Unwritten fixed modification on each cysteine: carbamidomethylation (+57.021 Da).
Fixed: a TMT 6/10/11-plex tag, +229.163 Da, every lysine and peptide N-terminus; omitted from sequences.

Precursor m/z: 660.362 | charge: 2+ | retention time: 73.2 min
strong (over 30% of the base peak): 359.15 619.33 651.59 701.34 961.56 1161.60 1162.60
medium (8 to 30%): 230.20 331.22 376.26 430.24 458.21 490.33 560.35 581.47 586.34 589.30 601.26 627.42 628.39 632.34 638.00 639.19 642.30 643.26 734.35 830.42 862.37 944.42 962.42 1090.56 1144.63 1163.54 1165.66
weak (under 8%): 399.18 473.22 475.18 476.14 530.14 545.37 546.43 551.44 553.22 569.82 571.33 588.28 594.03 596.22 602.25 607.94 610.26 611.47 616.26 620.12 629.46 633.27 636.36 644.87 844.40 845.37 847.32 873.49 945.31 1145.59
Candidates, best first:
1. EVQDENK | confident
Explained intensity: 56% | Organism: Rattus norvegicus | Observed mass: 1318.709 Da | Order not fixed by the main ion series: none
Fragment matches: {"376.26": "y1", "490.33": "y2", "619.33": "y3", "734.35": "y4", "862.37": "y5", "961.56": "y6", "359.15": "b1", "458.21": "b2", "586.34": "b3", "701.34": "b4", "830.42": "b5", "944.42": "b6", "473.22": "y2-17", "601.26": "y3-18", "844.40": "y5-18", "845.37": "y5-17", "331.22": "a1", "430.24": "a2", "651.59": "precursor-18^2", "945.31": "b6 isotope", "962.42": "y6 isotope"}

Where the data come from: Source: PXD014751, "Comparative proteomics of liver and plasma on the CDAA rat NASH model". This one is from Rattus norvegicus. Sample conditions: strain: Han Wistar (RjHan:WI); time: 12 weeks on diet; diet: CDAA and CSAA animals mixed in one TMT plex. The digestion used trypsin. For these measurements the instrument was Orbitrap Fusion Lumos and fragmentation was done by CID. The fragment scans are low resolution (about ±0.5 m/z).